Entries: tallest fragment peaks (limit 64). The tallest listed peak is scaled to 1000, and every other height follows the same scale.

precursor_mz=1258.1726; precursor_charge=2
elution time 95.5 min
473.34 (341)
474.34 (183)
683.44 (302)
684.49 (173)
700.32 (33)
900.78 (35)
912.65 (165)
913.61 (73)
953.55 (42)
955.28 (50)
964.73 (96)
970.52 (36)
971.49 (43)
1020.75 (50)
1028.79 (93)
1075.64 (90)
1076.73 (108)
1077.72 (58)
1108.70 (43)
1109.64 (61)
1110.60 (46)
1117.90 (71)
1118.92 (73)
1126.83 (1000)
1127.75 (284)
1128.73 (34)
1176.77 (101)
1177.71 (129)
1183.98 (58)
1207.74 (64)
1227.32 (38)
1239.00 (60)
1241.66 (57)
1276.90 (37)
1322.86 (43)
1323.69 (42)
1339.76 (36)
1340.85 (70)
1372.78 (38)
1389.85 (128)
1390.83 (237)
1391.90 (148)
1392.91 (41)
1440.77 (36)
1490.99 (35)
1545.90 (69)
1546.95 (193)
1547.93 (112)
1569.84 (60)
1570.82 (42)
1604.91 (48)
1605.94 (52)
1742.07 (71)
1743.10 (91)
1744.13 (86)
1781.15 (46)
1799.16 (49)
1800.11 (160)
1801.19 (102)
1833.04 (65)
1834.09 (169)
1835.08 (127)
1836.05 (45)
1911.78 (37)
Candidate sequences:
  YTPVQQGPVGVNVTYGGDPIPK[+229.1629], probable
Modifications: a TMT 6/10/11-plex tag on K22 | Theoretical neutral mass: 2514.3321 Da | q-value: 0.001 | Observed mass: 2514.331 Da | Order not shown by the fragments: Y1-Q6, P8-V9, G10-V11, N12-V13, G16-D18, P19-I20, P21-K22
Matched peaks: y2 473.34; y4 683.44; y4 M+1 684.49; b6-NH3 700.32; y7 912.65; y7 M+1 913.61; b9-NH3 953.55; b9 970.52; y8 1075.64; b11-H2O 1108.70; b11-NH3 1109.64; b11-NH3 M+1 1110.60; y9 1176.77; b13-NH3 1322.86; b13-NH3 M+1 1323.69; b13 1339.76; y11-NH3 1372.78; y11 1389.85; b14 1440.77; y13 1545.90; y15 1742.07; y15 M+1 1743.10; y16-H2O 1781.15; y16 1799.16; b18 1833.04

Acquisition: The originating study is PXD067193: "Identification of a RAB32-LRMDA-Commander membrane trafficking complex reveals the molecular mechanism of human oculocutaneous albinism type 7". Species sampled: Homo sapiens. Recorded for this sample: material: GFP-trap pulldown from cultured cells; treatment: GFP-trap pull-down; method: TMT 10plex, high-pH fractionated, SPS-MS3, Proteome Discoverer result file. The proteins were cleaved with trypsin. Fragmentation = CID. Fragment m/z values are accurate only to about 0.5.